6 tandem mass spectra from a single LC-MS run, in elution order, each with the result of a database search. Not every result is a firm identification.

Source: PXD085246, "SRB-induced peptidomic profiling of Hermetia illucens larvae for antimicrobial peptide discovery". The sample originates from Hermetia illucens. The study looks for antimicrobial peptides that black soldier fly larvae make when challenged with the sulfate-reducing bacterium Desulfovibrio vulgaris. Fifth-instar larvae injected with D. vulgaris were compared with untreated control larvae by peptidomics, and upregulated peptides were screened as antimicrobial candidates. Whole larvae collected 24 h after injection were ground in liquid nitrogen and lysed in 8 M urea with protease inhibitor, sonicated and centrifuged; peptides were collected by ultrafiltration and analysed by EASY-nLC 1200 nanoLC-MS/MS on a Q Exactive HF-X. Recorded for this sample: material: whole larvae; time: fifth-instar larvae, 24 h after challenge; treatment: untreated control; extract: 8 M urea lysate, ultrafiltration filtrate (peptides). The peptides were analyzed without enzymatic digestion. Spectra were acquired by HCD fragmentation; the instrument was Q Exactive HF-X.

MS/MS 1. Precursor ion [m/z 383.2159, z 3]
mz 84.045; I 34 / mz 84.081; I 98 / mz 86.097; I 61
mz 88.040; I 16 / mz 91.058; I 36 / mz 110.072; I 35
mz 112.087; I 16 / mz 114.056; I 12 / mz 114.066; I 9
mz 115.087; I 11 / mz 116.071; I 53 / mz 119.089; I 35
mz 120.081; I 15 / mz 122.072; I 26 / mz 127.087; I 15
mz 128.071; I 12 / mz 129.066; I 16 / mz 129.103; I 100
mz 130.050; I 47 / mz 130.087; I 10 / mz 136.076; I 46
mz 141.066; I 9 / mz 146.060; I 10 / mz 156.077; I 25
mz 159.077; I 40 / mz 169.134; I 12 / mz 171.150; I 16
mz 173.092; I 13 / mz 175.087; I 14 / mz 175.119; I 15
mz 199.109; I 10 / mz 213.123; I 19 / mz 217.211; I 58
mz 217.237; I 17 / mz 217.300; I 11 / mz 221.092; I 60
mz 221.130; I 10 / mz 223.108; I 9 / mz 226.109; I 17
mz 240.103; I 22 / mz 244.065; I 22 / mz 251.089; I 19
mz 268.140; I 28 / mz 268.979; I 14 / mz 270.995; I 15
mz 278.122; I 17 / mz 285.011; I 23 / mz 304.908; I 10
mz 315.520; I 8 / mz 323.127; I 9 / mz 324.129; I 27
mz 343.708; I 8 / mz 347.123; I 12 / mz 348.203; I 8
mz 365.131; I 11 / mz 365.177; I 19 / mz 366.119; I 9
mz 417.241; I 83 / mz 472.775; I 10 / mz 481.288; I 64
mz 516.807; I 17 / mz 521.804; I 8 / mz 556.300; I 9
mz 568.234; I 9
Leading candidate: no peptide assigned

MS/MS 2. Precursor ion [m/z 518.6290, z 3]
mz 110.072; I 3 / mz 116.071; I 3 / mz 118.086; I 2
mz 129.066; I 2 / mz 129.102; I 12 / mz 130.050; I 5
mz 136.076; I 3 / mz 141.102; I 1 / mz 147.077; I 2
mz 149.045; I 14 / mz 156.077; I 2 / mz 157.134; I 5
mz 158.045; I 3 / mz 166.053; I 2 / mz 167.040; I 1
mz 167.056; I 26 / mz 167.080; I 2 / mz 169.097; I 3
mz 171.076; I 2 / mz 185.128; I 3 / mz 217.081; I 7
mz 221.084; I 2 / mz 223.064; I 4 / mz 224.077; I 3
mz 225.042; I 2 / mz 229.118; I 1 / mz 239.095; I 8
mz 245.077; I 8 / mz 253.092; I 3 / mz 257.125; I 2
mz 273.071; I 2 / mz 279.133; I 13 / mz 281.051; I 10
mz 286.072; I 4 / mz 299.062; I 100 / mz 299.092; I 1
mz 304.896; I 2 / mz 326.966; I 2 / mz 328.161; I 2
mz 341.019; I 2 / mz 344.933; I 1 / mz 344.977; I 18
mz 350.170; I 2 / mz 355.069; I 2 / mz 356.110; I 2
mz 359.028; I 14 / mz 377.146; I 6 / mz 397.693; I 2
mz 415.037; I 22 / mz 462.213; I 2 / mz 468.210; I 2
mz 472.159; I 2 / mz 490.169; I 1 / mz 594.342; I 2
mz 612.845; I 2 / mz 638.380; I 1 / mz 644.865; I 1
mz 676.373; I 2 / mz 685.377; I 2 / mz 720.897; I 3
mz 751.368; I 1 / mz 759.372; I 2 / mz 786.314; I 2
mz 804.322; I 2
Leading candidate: LAQQLKIYKSSKM[+15.9949]
Probability correct: 50%
Assignments:
  136.08 Imm-Y
  157.13 a2
  166.05 y1
  185.13 b2
  468.21 y4
  676.37 y11-H2O^2+
  685.38 y11^2+
  720.90 y12^2+
  759.37 y6

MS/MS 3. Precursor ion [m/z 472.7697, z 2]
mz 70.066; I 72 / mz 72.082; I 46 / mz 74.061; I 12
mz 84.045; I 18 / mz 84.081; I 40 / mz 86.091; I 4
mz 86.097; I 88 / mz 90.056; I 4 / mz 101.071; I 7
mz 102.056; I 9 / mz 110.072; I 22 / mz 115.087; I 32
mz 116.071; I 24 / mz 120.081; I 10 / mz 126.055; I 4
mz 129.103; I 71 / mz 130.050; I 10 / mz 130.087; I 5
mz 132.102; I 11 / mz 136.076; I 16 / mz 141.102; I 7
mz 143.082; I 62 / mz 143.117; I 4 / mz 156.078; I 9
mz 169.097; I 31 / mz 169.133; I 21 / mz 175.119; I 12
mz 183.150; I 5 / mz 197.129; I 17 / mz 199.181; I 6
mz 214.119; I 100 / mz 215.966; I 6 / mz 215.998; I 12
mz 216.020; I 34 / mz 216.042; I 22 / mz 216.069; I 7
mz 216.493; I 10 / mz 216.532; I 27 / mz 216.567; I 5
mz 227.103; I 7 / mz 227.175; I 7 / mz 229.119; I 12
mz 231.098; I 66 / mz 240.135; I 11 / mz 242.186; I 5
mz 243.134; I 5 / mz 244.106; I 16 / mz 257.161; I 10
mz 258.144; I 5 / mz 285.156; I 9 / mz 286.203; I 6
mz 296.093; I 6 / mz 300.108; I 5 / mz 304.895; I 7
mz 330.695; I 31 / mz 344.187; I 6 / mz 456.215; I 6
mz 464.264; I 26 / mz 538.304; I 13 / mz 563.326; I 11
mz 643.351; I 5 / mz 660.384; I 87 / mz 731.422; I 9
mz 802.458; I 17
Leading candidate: AAAAPVFAAR
Probability correct: 98%
PTMs: none | Formula: C43H69N13O11 | Calculated monoisotopic mass: 943.5240 Da | Source protein: Larval cuticle protein A2B (HERILL_LOCUS6310, A0A7R8YT67) | Position in protein: 97-106
Assignments:
  70.07 Imm-P
  72.08 Imm-V
  115.09 a2
  120.08 Imm-F
  141.10 internal AP-CO
  143.08 b2
  169.10 internal AP
  169.13 internal PV-CO
  175.12 y1
  197.13 internal PV
  214.12 b3
  240.14 internal AAP
  257.16 a4
  285.16 b4
  330.70 y6^2+
  464.26 y4
  563.33 y5
  643.35 y6-NH3
  660.38 y6
  731.42 y7
  802.46 y8

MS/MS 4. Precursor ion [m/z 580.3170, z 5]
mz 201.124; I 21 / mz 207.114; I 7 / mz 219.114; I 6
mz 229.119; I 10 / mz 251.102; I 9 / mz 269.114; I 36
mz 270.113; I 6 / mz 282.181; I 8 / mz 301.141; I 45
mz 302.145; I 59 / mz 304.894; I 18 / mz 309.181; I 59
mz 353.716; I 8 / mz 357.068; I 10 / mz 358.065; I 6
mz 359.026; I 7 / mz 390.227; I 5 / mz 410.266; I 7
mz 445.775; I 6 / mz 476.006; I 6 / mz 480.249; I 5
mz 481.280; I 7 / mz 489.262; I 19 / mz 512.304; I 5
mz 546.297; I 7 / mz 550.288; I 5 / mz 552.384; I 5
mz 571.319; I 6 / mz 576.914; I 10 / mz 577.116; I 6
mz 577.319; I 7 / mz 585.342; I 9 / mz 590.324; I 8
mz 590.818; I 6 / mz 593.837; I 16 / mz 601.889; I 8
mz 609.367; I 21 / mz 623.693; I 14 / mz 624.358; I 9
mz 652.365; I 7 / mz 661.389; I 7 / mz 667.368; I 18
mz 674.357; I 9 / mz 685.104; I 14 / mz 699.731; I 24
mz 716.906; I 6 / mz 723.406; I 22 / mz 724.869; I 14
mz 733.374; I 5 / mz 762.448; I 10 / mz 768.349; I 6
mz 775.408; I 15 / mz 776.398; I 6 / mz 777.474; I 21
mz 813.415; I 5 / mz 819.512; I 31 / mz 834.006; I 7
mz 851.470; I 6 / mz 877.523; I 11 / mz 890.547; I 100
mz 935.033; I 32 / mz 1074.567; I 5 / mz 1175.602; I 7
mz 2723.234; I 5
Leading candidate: unidentified

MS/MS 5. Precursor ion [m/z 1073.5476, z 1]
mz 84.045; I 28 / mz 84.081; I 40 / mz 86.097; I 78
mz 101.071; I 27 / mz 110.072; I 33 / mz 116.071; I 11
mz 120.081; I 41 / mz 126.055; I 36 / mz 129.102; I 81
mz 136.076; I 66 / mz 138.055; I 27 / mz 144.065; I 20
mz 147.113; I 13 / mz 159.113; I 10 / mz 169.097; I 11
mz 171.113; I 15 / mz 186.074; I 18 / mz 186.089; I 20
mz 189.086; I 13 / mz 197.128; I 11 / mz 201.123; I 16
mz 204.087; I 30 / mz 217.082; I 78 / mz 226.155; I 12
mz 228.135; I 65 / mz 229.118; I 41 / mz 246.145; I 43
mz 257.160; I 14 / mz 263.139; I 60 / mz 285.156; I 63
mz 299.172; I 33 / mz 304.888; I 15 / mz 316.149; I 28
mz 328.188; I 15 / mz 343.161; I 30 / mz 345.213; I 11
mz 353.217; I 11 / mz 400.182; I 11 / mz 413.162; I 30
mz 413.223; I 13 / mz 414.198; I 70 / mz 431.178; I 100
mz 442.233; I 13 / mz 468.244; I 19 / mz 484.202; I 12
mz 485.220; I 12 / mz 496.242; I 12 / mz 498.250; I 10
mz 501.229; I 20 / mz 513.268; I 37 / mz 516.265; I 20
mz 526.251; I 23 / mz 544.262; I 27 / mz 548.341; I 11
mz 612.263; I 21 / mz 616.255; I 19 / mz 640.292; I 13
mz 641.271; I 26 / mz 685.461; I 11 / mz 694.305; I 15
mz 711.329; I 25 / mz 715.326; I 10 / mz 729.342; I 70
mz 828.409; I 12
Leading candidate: SEVDINAVQV
Probability correct: 95%
PTMs: none | Formula: C45H76N12O18 | Calculated monoisotopic mass: 1072.5401 Da | Source protein: Uncharacterized protein (HERILL_LOCUS7954, A0A7R8UR38) | Position in protein: 703-712
Assignments:
  84.05 Imm-E-H2O
  86.10 Imm-L/I
  101.07 Imm-Q
  189.09 a2
  217.08 b2
  228.14 y2-H2O
  246.15 y2
  285.16 internal NAV
  299.17 internal INA
  316.15 b3
  328.19 internal VDI
  343.16 internal DIN
  345.21 y3
  414.20 internal DINA
  431.18 b4
  513.27 y5-NH3
  516.27 a5
  526.25 b5-H2O
  544.26 b5
  640.29 b6-H2O
  641.27 b6-NH3
  711.33 b7-H2O
  729.34 b7
  828.41 b8

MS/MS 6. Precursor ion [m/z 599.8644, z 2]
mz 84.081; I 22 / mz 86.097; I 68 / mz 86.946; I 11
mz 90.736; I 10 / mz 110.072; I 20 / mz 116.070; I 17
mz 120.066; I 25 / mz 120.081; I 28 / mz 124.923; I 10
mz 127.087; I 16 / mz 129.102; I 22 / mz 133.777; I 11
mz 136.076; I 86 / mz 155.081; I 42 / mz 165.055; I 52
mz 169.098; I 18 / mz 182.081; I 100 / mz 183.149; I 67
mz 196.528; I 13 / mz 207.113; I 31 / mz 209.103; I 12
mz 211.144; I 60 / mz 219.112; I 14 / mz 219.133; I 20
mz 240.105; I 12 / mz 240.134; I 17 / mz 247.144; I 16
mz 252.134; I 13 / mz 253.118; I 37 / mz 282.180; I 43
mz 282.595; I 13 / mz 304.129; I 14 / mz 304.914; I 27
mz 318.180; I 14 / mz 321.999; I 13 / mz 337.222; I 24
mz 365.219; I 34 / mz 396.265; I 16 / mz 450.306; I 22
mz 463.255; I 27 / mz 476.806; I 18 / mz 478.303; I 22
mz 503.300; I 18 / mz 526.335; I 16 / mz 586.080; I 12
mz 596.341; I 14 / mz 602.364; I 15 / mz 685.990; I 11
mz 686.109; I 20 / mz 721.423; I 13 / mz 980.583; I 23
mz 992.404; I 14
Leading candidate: PGPLLGKVAFVT
Probability correct: 85%
PTMs: none | Formula: C58H95N13O14 | Calculated monoisotopic mass: 1197.7121 Da | Source protein: (3R)-3-hydroxyacyl-CoA dehydrogenase (HERILL_LOCUS13410, A0A7R8V2U1) | Position in protein: 2-13
Assignments:
  84.08 Imm-K-NH3
  86.10 Imm-L/I
  120.07 y1
  120.08 Imm-F
  127.09 a2
  155.08 b2
  219.13 y2
  252.13 b3
  318.18 internal VAF
  337.22 a4
  365.22 b4
  450.31 a5
  478.30 b5
  721.42 y7
  980.58 b10